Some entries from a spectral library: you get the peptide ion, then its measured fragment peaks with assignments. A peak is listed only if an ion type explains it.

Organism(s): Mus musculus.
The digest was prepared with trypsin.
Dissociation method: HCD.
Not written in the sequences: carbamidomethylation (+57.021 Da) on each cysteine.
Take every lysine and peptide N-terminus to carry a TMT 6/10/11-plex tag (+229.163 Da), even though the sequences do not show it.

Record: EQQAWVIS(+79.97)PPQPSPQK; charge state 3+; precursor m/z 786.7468
101.071 57 "imm. Q"
157.097 88 "internal PS-28"
159.092 436 "imm. W"
167.081 437 "internal PS-18"
185.092 69 "internal PS"
198.123 61 "internal PQ-28"
226.118 205 "internal PQ"
230.170 225 "cleaved tag"
292.683 90 "y3-17(2+)"
301.197 512 "y3(2+)"
323.171 88 "internal PPQ"
344.712 97 "y4(2+)"
359.211 113 "b1"
376.275 296 "y1"
393.239 74 "y5(2+)"
410.202 30 "internal PQPS"
487.270 93 "b2"
504.333 117 "y2"
554.321 362 "y8(2+)"
587.334 61 "a3"
588.836 32 "y9-98(2+)"
601.386 1000 "y3"
615.329 324 "b3"
658.372 71 "a4"
686.366 903 "b4"
688.419 225 "y4"
767.459 90 "y5-18"
844.450 242 "a5"
872.445 988 "b5"
895.517 34 "y6-18"
896.504 142 "y6-17"
943.523 121 "a6"
971.513 869 "b6"
993.557 29 "y7-17"
1010.582 372 "y7"
1084.597 63 "b7"
1153.615 96 "b8-98"
Confidence: 99%

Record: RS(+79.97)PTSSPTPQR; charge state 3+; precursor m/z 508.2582
112.087 111 "imm. R-17"
158.092 76 "y1-17"
175.119 570 "y1"
193.640 104 "b1(2+)"
200.619 86 "y3(2+)"
226.118 115 "internal PQ"
228.150 746 "b2-98(2+)"
230.170 147 "cleaved tag"
277.138 301 "b2(2+)"
299.668 143 "y5(2+)"
367.182 138 "b4-18(2+)"
383.203 290 "y3-17"
400.230 410 "y3"
414.231 114 "b6-98(2+)"
455.291 248 "b2-98"
475.598 1000 "precursor-98(3+)"
598.330 683 "y5"
685.361 282 "y6"
772.392 338 "y7"
970.492 387 "y9"
Confidence: 99%

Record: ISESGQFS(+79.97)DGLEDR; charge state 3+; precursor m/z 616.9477
101.071 93 "imm. Q"
120.081 1000 "imm. F"
175.119 407 "y1"
230.169 138 "cleaved tag"
290.145 174 "y2"
343.255 115 "b1"
559.328 394 "b3"
589.293 328 "y5"
646.362 146 "b4"
703.379 334 "b5"
773.337 348 "y7-98"
831.431 119 "b6"
Confidence: 99%

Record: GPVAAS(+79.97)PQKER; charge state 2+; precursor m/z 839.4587
112.087 19 "imm. R-17"
175.119 76 "y1"
230.170 132 "cleaved tag"
259.196 33 "a1"
287.192 90 "b1"
455.317 19 "a3"
483.313 41 "b3"
526.357 14 "a4"
554.349 58 "b4"
625.386 39 "b5"
647.378 41 "y10-98(2+)"
694.408 152 "b6-98"
703.415 16 "b10-98(2+)"
712.417 80 "internal PQKE"
790.469 1000 "precursor-98(2+)"
869.501 38 "y5-17"
886.529 168 "y5"
955.551 15 "y6-98"
1026.586 31 "y7-98"
1097.618 15 "y8-98"
1293.743 43 "y10-98"
Confidence: 99%